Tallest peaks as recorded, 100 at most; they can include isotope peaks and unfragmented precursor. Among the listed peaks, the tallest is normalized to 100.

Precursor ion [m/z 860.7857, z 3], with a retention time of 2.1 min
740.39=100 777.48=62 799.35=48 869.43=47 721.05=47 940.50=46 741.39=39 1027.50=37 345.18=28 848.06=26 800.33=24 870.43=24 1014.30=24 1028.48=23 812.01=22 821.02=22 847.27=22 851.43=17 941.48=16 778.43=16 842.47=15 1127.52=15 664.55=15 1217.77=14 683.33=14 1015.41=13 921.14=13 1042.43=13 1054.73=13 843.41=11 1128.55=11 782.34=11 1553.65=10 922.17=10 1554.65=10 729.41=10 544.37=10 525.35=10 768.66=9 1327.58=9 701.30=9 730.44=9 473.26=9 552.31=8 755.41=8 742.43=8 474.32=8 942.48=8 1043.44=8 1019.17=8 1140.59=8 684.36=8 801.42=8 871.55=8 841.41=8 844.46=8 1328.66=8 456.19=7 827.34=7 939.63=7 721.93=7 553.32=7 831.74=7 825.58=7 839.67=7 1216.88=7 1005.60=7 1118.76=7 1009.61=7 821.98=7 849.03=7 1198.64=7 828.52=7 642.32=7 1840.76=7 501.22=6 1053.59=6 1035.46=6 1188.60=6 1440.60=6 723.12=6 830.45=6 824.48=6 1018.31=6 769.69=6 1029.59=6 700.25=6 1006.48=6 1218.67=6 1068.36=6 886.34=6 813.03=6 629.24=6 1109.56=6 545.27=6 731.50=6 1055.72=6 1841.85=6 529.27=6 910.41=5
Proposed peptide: QWWQAVSGALAELLSAQ(deam)PVAQPTK (high, 95%)
Elemental formula: C118H182N30O35
Intensity explained: 67%
Cleavages seen: 17 of 23
Neutral mass: 2579.335 Da
Peaks accounted for: 345.18 [y3]; 473.26 [y4]; 544.37 [y5]; 740.39 [y7]; 869.43 [y8]; 940.50 [y9]; 1027.50 [y10]; 1140.59 [y11]; 848.06 [y17²⁺]; 501.22 [b3]; 629.24 [b4]; 700.25 [b5]; 799.35 [b6]; 886.34 [b7]; 1014.30 [b9]; 1127.52 [b10]; 1198.64 [b11]; 1327.58 [b12]; 664.55 [b12²⁺]; 1440.60 [b13]; 721.05 [b13²⁺]; 1553.65 [b14]; 777.48 [b14²⁺]; 821.02 [b15²⁺]; 1840.76 [b17]; 921.14 [b17²⁺]; 1019.17 [b19²⁺]; 1054.73 [b20²⁺]; 1118.76 [b21²⁺]; 456.19 [y4-NH3]; 851.43 [y8-H2O]; 782.34 [b6-NH3]; 768.66 [b14-H2O²⁺]; 812.01 [b15-H2O²⁺]; 1217.77 [b23²⁺ or y23-H2O²⁺]; 741.39 [y7+i]; 800.33 [b6+i]; 870.43 [y8+i]; 941.48 [y9+i]; 1015.41 [b9+i]; 1028.48 [y10+i]; 1128.55 [b10+i]; 1328.66 [b12+i]; 1554.65 [b14+i]; 1841.85 [b17+i]

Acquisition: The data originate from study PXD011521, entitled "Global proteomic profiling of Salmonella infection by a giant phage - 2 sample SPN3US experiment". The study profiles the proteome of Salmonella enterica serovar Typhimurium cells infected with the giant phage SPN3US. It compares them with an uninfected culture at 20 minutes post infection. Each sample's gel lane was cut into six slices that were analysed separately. Enzyme: trypsin. Note that the instrument was LTQ Orbitrap Velos. Fragment m/z values are accurate only to about 0.5.